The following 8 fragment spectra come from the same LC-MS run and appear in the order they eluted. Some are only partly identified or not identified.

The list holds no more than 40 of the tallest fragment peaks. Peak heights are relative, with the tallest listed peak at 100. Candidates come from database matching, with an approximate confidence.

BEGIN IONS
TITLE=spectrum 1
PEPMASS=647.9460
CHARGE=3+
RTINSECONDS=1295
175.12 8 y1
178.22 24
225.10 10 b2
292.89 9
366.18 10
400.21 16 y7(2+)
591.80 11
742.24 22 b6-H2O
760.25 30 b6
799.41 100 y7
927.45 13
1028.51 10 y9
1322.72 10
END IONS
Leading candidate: SHC(cam)C(cam)SQPGTQPAQEAQR
Probability correct: 90%
Next best: none in contention
Modifications: carbamidomethylation on C3 and carbamidomethylation on C4; Molecular formula: C75H120N28O29S2; Mass error: -2.9 ppm; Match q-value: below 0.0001; Organism: Homo sapiens

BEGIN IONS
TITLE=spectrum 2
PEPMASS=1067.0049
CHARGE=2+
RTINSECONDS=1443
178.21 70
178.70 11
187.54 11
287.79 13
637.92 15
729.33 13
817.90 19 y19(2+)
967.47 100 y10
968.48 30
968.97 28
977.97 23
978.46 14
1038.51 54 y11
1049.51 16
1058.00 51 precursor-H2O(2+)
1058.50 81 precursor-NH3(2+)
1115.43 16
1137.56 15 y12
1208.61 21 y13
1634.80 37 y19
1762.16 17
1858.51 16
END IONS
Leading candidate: QPDGTPGGSGAAVAPAAGQGSHSR
Probability correct: 60%
Next best: another sequence or form - 40%

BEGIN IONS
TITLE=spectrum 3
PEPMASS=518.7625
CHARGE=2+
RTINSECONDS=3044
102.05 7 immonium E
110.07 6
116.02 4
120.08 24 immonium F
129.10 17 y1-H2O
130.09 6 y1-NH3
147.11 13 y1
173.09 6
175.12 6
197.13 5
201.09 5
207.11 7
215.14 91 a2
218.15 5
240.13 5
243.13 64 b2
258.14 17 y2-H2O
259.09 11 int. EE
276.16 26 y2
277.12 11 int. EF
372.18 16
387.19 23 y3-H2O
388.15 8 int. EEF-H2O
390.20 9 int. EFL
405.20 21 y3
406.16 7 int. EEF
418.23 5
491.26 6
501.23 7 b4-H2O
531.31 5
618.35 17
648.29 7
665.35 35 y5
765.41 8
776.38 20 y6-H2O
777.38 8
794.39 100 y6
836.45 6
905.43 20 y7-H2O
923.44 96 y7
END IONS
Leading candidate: IEEFLEEK
Probability correct: 99%
Next best: none in contention
Modifications: none; Molecular formula: C47H73N9O17; Mass error: -1.9 ppm; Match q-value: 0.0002; Organism: Homo sapiens

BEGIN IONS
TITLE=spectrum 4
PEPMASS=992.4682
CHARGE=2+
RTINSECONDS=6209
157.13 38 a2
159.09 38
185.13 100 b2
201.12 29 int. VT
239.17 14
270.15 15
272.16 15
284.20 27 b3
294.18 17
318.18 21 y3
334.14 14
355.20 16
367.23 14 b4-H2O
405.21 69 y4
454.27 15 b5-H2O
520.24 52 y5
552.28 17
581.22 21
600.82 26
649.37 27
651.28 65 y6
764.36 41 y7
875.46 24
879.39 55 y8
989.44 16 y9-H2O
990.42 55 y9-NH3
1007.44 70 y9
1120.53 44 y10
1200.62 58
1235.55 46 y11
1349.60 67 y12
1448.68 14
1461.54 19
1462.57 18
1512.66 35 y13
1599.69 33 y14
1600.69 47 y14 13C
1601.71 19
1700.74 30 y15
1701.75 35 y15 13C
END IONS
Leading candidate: LAVTSYNDIQDLMDSGNK
Probability correct: 99%
Next best: none in contention
Modifications: none; Molecular formula: C83H134N22O32S; Mass error: -1.9 ppm; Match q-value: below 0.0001; Organism: Homo sapiens

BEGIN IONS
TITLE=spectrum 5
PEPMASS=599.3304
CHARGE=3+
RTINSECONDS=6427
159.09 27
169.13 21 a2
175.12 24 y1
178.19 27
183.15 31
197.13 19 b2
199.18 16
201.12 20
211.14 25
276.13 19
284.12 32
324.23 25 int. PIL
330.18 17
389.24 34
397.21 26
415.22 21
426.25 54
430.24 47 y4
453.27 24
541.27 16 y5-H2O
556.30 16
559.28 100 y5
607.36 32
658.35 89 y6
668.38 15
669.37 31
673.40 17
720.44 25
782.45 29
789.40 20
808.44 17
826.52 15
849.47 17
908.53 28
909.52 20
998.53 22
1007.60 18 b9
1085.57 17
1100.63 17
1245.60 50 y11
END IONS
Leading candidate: VPILKPMDLMVEASPR
Probability correct: 90%
Next best: none in contention
Modifications: none; Molecular formula: C80H138N20O22S2; Mass error: -2.4 ppm; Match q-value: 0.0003; Organism: Homo sapiens
Likely co-fragmented peptide: LSDYLFTLAR (2+), giving 201.12 [b2], 607.36 [y5], 720.44 [y6], 998.53 [y8], 1085.57 [y9]

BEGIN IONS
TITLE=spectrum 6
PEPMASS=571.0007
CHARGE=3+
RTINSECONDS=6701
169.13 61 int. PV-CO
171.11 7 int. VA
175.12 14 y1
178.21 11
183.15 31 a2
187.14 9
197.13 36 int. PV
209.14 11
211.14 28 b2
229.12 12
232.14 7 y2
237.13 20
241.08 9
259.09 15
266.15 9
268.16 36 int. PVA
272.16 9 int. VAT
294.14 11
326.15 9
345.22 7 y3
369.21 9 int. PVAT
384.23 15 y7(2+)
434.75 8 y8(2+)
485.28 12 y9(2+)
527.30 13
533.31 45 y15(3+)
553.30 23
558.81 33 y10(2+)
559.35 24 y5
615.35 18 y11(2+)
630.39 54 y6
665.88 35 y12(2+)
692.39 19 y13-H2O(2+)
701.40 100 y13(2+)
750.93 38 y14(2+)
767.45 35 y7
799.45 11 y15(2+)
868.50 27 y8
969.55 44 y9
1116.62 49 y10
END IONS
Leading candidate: LPVATIFTTHATLLGR
Probability correct: 99%
Next best: none in contention
Modifications: none; Molecular formula: C79H131N21O21; Mass error: -1.5 ppm; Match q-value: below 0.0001; Organism: Homo sapiens

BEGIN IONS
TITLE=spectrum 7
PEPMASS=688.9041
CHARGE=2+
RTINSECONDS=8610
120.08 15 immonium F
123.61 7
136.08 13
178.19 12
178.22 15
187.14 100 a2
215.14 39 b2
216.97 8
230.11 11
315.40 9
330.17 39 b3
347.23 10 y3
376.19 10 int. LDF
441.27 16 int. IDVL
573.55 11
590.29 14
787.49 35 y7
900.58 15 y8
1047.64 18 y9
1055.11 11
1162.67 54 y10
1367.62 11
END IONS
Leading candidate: TLDFIDVLLLSK
Probability correct: 90%
Next best: none in contention
Modifications: none; Molecular formula: C65H109N13O19; Mass error: -1.9 ppm; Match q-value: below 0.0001

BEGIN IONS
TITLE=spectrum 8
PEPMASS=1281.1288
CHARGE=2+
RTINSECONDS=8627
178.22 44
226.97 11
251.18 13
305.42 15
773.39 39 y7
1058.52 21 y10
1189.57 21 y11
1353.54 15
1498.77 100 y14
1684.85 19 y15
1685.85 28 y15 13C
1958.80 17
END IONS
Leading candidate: (pyro)-QKEFFDVWPVLMGEVPPYSGPR
Probability correct: 60%
Next best: another sequence or form - 40%

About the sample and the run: The sample analysed here came from Homo sapiens. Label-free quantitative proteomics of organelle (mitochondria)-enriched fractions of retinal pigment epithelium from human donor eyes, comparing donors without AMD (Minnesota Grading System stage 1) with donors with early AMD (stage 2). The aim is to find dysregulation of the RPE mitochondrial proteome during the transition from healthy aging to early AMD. Conditions of this sample: material: retinal pigment epithelium, organelle-enriched fraction; clinical group: no AMD (Minnesota Grading System stage 1). Enzymatic digestion was performed using trypsin. MS instrument: Orbitrap Fusion Lumos.